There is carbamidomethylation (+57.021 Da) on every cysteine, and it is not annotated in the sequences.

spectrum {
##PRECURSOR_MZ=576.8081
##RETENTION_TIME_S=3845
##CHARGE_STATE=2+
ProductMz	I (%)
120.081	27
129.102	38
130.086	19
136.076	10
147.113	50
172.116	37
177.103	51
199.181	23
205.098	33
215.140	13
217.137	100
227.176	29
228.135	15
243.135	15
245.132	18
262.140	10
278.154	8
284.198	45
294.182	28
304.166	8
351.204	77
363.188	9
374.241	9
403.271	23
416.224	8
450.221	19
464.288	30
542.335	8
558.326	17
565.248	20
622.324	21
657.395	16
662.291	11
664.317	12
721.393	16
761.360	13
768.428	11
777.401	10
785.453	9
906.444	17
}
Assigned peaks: 120.081 is F immonium | 129.102 is y1-H2O | 130.086 is y1-NH3 | 147.113 is y1 | 177.103 is a2 | 205.098 is b2 | 304.166 is b3 | 374.241 is y3 | 416.224 is y7-H2O(2+) | 558.326 is y5-CH4SO | 622.324 is y5 | 657.395 is y6-CH4SO | 721.393 is y6 | 761.360 is b7-H2O | 785.453 is y7-CH4SO
Proposed peptides:
#1 GFVQVTM[Oxidation]NIK: 99%
Modified residues: oxidation on M7
Chemical formula: C51H85N13O15S
Calculated mass: 1151.6009 Da
Precursor error: +0.7 ppm
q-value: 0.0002
Species: Fusobacterium nucleatum
Observed mass: 1151.602 Da

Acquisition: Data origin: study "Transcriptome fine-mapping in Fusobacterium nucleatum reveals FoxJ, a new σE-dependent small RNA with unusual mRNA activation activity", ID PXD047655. The biological source of the sample is Fusobacterium nucleatum subsp. nucleatum ATCC 23726. Sample details: strain: ATCC 23726; material: cells; genome: NZ_CP028109.1. The peptides result from digestion with trypsin. Instrument: Orbitrap Fusion, HCD.